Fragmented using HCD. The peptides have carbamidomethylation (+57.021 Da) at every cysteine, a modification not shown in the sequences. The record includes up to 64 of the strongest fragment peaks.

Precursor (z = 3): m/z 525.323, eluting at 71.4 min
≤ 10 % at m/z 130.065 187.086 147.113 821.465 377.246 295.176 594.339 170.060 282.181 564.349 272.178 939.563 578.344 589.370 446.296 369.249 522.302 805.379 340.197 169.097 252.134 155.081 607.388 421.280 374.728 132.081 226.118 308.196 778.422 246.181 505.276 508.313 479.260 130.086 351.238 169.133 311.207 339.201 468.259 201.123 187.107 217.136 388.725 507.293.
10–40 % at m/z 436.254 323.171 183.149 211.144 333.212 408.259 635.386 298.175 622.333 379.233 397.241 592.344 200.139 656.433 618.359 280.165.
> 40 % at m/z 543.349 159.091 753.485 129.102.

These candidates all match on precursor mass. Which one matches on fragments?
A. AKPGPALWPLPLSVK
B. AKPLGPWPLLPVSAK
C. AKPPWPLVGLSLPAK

Option A. Matched b and y ions by option: 14 for A, 4 for B and 2 for C.

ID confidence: 99%
Peaks accounted for: [(129.102, "y(1)-H2O"), (130.086, "y(1)-NH3"), (147.113, "y(1)"), (155.081, "PG internal"), (159.091, "imm. W"), (169.097, "b(4)-NH3 2+"), (183.149, "PL-CO internal"), (187.107, "SV internal"), (200.139, "b(2)"), (201.123, "LS internal"), (211.144, "PL internal"), (226.118, "GPA internal"), (246.181, "y(2)"), (252.134, "PGP internal"), (272.178, "y(5) 2+"), (280.165, "b(3)-NH3"), (282.181, "PAL internal"), (298.175, "PLS internal"), (308.196, "PLP internal"), (323.171, "PGPA internal"), (333.212, "y(3)"), (339.201, "GPAL internal"), (377.246, "y(7) 2+"), (397.241, "PLSV internal"), (421.280, "PLPL internal"), (436.254, "PGPAL internal"), (446.296, "y(4)"), (468.259, "PALW internal"), (505.276, "b(6)-NH3"), (508.313, "PLPLS internal"), (522.302, "b(6)"), (543.349, "y(5)"), (607.388, "a(7)"), (618.359, "b(7)-NH3"), (622.333, "PGPALW internal"), (635.386, "b(7)"), (656.433, "y(6)"), (753.485, "y(7)"), (821.465, "b(8)"), (939.563, "y(8)")]